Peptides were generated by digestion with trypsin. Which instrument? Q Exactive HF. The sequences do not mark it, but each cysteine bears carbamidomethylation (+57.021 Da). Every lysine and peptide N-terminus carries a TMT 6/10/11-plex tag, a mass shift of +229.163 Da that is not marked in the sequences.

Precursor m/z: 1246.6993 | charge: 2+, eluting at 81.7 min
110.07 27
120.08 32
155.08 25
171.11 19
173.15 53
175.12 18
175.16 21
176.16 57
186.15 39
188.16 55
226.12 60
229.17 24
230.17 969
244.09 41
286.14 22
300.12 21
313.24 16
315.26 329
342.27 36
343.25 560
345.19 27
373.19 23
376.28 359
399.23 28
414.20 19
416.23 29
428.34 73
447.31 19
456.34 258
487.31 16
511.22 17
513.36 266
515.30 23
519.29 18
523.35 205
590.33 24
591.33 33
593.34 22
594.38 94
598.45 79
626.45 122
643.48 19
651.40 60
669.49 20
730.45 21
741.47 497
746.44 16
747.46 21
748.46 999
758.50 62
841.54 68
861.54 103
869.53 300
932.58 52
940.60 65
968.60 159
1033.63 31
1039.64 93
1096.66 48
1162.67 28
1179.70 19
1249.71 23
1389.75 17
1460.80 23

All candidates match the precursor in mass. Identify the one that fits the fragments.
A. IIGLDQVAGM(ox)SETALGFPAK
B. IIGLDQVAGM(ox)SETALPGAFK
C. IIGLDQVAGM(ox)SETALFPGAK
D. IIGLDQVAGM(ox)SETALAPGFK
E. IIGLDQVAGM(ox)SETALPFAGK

IIGLDQVAGM(ox)SETALPGAFK, listed as B. Matched fragment ions of the b and y series: 17 for A, 19 for B, 17 for C, 17 for D and 17 for E.

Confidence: confident, 99%
Labelled peaks:
* 376.28 = y1 +K
* 523.35 = y2 +F
* 594.38 = y3 +A
* 651.40 = y4 +G
* 748.46 = y5 +P
* 861.54 = y6 +L
* 932.58 = y7 +A
* 1033.63 = y8 +T
* 1162.67 = y9 +E
* 1249.71 = y10 +S
* 343.25 = b1 +I
* 456.34 = b2 +I
* 513.36 = b3 +G
* 626.45 = b4 +L
* 741.47 = b5 +D
* 869.53 = b6 +Q
* 968.60 = b7 +V
* 1039.64 = b8 +A
* 1096.66 = b9 +G
* 1460.80 = y13-CH4SO
* 1179.70 = b10-CH4SO
* 315.26 = a1
* 428.34 = a2
* 598.45 = a4
* 841.54 = a6
* 940.60 = a7
* 155.08 = internal PG
* 171.11 = internal IG
* 226.12 = internal PGA
* 244.09 = internal DQ
* 286.14 = internal GLD
* 373.19 = internal PGAF
* 399.23 = internal IGLD
* 414.20 = internal GLDQ
* 120.08 = imm F
* 230.17 = whole tag